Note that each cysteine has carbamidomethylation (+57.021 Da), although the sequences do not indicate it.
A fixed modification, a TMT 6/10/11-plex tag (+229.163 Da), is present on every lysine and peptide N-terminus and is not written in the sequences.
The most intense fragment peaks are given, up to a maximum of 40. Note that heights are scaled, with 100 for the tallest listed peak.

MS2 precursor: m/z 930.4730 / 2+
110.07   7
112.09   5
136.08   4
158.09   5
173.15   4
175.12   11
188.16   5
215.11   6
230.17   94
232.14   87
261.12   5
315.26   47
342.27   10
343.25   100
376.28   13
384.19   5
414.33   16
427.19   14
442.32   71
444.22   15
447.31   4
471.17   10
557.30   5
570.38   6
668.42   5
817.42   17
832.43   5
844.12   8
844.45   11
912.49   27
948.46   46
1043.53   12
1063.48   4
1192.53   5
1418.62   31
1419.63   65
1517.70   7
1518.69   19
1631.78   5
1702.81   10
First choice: IVPEEDMPYLPDGR [0.99]
PTMs: only the fixed ones
Molecular formula: C80[13C]4H131N18[15N]O26S
Error: -1.3 ppm
Intensity explained: 78%
Backbone bonds with an ion: 10 of 13
From protein: DNA-directed RNA polymerase subunit beta (rpoB, Q932F8)
Protein positions: 938-951
Taxon: Staphylococcus aureus
Neutral mass: 1858.931 Da
Order not fixed by the main ion series: P3-E4, P8-Y9, P11-D12
What each peak is:
110.07   7 (unassigned)
112.09   5 (imm R-NH3)
136.08   4 (imm Y)
158.09   5 (y1-NH3)
173.15   4 (unassigned)
175.12   11 (y1)
188.16   5 (unassigned)
215.11   6 (y2-NH3)
230.17   94 (cleaved tag)
232.14   87 (y2)
261.12   5 (internal-PY)
315.26   47 (a1)
342.27   10 (unassigned)
343.25   100 (b1)
376.28   13 (unassigned)
384.19   5 (unassigned)
414.33   16 (a2)
427.19   14 (y4-NH3)
442.32   71 (b2)
444.22   15 (y4)
447.31   4 (unassigned)
471.17   10 (internal-PEED)
557.30   5 (y5)
570.38   6 (unassigned)
668.42   5 (b4)
817.42   17 (y7)
832.43   5 (unassigned)
844.12   8 (unassigned)
844.45   11 (unassigned)
912.49   27 (b6)
948.46   46 (y8)
1043.53   12 (b7)
1063.48   4 (y9)
1192.53   5 (y10)
1418.62   31 (y12)
1419.63   65 (unassigned)
1517.70   7 (y13)
1518.69   19 (unassigned)
1631.78   5 (unassigned)
1702.81   10 (unassigned)

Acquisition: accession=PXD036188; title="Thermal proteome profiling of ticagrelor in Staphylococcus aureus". The specimen is from Staphylococcus aureus. Sample details: tmt mix: ticagrelor doses and temperatures (2D thermal proteome profiling). Peptides were produced with trypsin as the protease. Instrument used: Q Exactive.